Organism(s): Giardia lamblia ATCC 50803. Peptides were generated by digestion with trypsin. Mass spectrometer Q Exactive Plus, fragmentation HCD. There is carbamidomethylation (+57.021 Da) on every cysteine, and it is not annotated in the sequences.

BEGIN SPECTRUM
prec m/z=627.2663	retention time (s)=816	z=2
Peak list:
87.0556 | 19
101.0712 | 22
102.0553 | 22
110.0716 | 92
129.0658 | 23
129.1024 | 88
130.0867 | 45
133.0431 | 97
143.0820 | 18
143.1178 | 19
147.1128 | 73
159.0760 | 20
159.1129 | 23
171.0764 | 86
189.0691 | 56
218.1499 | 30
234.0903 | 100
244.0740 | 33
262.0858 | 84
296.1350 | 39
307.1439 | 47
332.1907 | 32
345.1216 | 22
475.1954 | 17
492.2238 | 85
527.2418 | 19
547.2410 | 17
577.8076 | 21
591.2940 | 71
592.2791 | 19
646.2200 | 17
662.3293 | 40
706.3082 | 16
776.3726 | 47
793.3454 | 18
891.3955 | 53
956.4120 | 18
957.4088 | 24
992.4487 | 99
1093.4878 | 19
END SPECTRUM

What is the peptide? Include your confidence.
CTTDNAVCNAK (prob. 99%)

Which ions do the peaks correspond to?
147.1128: y1 +K, 218.1499: y2 +A, 332.1907: y3 +N, 492.2238: y4 +C, 591.2940: y5 +V, 662.3293: y6 +A, 776.3726: y7 +N, 891.3955: y8 +D, 992.4487: y9 +T, 1093.4878: y10 +T, 262.0858: b2 +CT, 129.1024: y1-H2O, 130.0867: y1-NH3, 475.1954: y4-NH3, 244.0740: b2-H2O, 345.1216: b3-H2O, 646.2200: b6-NH3, 133.0431: a1, 234.0903: a2, 87.0556: imm. N

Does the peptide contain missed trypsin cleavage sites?
There are none.